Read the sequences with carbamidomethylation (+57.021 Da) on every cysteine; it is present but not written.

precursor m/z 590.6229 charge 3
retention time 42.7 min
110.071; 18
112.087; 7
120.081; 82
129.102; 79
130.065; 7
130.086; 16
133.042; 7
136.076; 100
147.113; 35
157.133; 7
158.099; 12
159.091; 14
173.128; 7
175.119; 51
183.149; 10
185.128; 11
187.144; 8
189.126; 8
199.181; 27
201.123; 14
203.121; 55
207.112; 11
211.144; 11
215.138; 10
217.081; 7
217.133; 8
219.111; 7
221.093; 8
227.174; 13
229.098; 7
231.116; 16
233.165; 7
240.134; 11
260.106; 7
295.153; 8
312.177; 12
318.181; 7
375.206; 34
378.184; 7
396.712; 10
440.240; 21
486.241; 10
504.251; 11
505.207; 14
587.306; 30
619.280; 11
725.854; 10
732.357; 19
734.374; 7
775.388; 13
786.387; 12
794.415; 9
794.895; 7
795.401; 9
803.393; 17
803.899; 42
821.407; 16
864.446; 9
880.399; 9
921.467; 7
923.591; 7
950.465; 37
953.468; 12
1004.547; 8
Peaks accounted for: 110.071 H immonium | 112.087 R-17 immonium | 120.081 F immonium | 133.042 C(cam) immonium | 136.076 Y immonium | 157.133 AL-28 internal | 175.119 y1 | 185.128 AL internal | 217.081 ES internal | 221.093 b2 | 260.106 VC internal | 295.153 y2-17 | 312.177 y2 | 440.240 y3 | 587.306 y4 | 725.854 y11^2 | 734.374 y5 | 775.388 y12^2 | 794.895 y13-18^2 | 795.401 y13-18^2 isotope | 803.393 b7-17 | 803.899 y13^2 | 821.407 y6
Matches:
- YGVCRALESFFQHR (99%)
Molecular formula: C79H116N24O21S | Monoisotopic mass: 1768.8468 Da | Precursor mass error: +0.1 ppm | Backbone bonds with an ion: 9 of 13 | Measured neutral mass: 1768.847 Da | Stretches of unproven order: C4-E8

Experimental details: Recorded for this sample: run type: standard. Peptide fragmentation: HCD. Sample: chemically synthesised peptides.